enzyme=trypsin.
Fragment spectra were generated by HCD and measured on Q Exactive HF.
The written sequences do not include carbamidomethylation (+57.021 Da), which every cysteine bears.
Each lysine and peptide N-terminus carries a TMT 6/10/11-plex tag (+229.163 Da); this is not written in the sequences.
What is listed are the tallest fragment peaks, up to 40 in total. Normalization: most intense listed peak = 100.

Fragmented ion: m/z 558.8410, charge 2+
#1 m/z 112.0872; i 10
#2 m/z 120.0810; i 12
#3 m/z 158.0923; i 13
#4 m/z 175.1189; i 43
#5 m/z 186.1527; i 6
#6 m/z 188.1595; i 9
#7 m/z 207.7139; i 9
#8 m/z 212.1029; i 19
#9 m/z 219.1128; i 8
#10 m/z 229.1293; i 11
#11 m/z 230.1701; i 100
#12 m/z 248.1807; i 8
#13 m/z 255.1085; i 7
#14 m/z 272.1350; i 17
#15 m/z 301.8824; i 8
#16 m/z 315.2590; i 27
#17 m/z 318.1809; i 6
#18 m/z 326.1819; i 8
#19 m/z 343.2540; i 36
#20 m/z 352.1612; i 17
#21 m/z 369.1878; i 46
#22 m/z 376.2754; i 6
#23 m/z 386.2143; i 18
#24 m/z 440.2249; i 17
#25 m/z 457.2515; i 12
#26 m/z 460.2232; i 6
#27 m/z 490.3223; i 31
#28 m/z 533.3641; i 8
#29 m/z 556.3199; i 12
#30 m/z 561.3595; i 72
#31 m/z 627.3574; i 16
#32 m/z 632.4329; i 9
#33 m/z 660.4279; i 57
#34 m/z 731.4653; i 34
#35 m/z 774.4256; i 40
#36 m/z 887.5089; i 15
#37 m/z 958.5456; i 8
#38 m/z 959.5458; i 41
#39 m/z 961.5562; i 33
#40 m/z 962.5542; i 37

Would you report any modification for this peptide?
None.

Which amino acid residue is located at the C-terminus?
That is arginine (R).

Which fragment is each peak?
112.0872 immonium R-NH3
120.0810 immonium F
158.0923 y1-NH3+
175.1189 y1+
212.1029 int(PN)
219.1128 int(FA)
229.1293 y4++
230.1701 tag ion
272.1350 y2-NH3+
315.2590 a1+
318.1809 int(FAV)
343.2540 b1+
369.1878 y3-NH3+
386.2143 y3+
440.2249 y4-NH3+
457.2515 y4+
490.3223 b2+
533.3641 a3+
556.3199 y5+
561.3595 b3+
627.3574 y6+
632.4329 a4+
660.4279 b4+
731.4653 b5+
774.4256 y7+

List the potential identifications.
#1 LFAVAPNR (confidence 99%)